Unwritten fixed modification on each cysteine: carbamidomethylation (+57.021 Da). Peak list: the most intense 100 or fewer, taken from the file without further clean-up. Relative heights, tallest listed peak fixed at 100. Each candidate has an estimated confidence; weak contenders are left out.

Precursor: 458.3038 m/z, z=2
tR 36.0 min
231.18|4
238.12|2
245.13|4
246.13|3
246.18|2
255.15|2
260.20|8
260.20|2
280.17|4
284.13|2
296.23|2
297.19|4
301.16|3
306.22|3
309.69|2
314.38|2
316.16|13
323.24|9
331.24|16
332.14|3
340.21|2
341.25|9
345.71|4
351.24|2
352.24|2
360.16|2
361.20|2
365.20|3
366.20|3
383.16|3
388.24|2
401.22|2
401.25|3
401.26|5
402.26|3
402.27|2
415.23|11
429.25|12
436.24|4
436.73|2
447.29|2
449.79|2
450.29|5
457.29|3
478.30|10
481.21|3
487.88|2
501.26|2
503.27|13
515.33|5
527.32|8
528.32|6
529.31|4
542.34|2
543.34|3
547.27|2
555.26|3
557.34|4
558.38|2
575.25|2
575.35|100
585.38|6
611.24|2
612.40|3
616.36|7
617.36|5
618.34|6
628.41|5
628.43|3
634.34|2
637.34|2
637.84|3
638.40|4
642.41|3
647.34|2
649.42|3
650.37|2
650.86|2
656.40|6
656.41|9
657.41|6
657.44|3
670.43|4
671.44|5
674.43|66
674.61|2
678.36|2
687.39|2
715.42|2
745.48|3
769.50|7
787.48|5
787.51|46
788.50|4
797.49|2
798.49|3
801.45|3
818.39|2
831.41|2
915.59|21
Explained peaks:
y5	575.35
y6	674.43
y7	787.51
y3	331.24
internal-PFAL	429.25
internal-VPFA	415.23
y4	478.30
b6	656.41
b3-H2O	323.24
b3	341.25
y2	260.20
b7	769.50
b6 13C	657.41
b5	585.38
b6-H2O	638.40
precursor-NH3 2+	449.79
Shortlist:
1. KLVPFALK (prob. 99%)
Calculated monoisotopic mass: 914.5953 Da; Matched intensity: 52%; Bond coverage: 7 of 7; Measured neutral mass: 914.593 Da; Residues whose order the peaks leave open: none

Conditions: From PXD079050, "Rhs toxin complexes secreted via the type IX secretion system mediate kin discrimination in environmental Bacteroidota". Taxonomy: Chryseobacterium nematophagum. Recorded for this sample: material: culture supernatant (secreted proteins); genotype: wild type; time: overnight culture; extract: TCA precipitation. The peptides come from proteins digested with trypsin. Data were collected on timsTOF HT.